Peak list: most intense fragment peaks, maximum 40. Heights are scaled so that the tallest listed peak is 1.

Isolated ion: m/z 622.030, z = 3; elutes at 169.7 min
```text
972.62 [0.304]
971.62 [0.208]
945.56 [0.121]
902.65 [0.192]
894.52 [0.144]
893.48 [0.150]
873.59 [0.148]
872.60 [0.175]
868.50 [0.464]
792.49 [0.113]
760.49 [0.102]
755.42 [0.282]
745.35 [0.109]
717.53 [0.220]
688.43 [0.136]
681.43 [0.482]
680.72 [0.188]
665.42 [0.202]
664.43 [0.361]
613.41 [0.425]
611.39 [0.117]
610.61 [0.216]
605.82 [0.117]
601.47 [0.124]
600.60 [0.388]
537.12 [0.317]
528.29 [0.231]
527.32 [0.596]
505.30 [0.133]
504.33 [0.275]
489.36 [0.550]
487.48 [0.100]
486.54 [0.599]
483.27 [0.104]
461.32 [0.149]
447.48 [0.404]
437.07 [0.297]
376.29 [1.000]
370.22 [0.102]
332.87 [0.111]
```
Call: [+229.1629]-PLFTALVTQC[+57.0215]QK[+229.1629], probability 99%
Modifications: a TMT 6/10/11-plex tag on the N-terminus, carbamidomethylation on C10 and a TMT 6/10/11-plex tag on K12
Formula: C79[13C]8H144N18[15N]2O22S
Monoisotopic mass: 1863.0694 Da
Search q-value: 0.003
Protein match: NAD(P)H-hydrate epimerase (NAXE, Q8NCW5)
Location: 149-160
Organism: Homo sapiens
Precursor neutral mass: 1863.068 Da
Peak identities:
ion	m/z
y3^2	332.87
y1	376.29
b6^2	437.07
y5^2	447.48
b7^2	486.54
y2	504.33
b8^2	537.12
y3	664.43
y3 13C	665.42
b4	688.43
y11-18^2	760.49
y4	792.49
b6	872.60
y5	893.48
b7	971.62

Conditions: Organism(s): Homo sapiens. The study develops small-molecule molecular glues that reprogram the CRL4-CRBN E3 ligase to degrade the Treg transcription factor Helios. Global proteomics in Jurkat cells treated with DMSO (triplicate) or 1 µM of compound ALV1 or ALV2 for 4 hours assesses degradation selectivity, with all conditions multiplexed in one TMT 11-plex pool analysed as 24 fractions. Sample details: run type: fraction series; strain: Jurkat; material: cells; health: T-cell acute lymphoblastic leukemia cell line; time: 4 hours; tmt channels: vehicle (DMSO) x3, ALV1 1 µM, ALV2 1 µM; fraction: 10. Proteolysis: trypsin. MS/MS on Orbitrap Fusion Lumos, fragmentation by CID. Fragment m/z values are accurate only to about 0.5.